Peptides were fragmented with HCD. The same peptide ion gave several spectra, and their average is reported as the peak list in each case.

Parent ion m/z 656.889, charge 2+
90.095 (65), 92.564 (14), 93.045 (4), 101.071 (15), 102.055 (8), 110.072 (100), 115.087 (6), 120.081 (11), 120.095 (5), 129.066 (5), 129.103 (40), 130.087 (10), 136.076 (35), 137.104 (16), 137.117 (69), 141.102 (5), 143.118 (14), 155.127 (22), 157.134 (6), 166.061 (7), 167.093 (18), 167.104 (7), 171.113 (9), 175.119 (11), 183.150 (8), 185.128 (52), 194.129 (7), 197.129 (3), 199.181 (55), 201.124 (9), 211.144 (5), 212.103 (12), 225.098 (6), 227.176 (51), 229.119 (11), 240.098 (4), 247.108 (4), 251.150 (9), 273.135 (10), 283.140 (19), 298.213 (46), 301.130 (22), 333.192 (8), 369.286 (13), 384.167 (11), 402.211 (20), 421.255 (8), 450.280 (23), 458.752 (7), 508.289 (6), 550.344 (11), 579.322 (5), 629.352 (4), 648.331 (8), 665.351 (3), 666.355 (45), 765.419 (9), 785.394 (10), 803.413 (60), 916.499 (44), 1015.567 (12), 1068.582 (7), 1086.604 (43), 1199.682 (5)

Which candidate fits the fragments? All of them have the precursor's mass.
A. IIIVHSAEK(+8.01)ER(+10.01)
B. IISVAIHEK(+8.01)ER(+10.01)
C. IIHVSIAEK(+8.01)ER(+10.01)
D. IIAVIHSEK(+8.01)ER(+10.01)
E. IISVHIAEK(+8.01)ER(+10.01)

Choice D, IIAVIHSEK(+8.01)ER(+10.01). Matches among the b and y ions: 6 for A, 6 for B, 7 for C, 14 for D and 7 for E.

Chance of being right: 0.99
Peak assignments: y1 (185.128), y3 (450.280), y4 (579.322), y5 (666.355), y6 (803.413), y6^2 (402.211), y7 (916.499), y7^2 (458.752), y8 (1015.567), y8^2 (508.289), y9 (1086.604), y10 (1199.682), b2 (227.176), b3 (298.213), a2 (199.181), internal AV-CO (143.118), internal AV (171.113), internal HS (225.098), internal IH (251.150), internal AVIH (421.255), E immonium (102.055), H immonium (110.072)